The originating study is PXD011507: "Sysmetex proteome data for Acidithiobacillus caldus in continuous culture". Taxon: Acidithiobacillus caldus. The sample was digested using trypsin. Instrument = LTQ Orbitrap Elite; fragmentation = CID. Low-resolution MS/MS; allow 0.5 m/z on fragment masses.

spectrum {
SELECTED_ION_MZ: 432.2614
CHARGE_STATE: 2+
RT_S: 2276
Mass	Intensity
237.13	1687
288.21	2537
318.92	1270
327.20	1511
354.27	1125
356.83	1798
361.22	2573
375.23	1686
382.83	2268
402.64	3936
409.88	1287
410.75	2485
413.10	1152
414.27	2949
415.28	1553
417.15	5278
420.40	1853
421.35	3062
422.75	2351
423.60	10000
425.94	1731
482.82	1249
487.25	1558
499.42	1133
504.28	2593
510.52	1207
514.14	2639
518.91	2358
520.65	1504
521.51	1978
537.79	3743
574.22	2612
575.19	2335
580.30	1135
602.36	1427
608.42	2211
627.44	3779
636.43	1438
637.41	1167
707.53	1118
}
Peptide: (carb)-IVAVPHGK [0.70]
Observed mass: 862.508 Da
Fragment matches: 608.42 = y6, 707.53 = y7 +V, 354.27 = y7 2+, 327.20 = b3 +(carb)-IVA, 423.60 = precursor-H2O 2+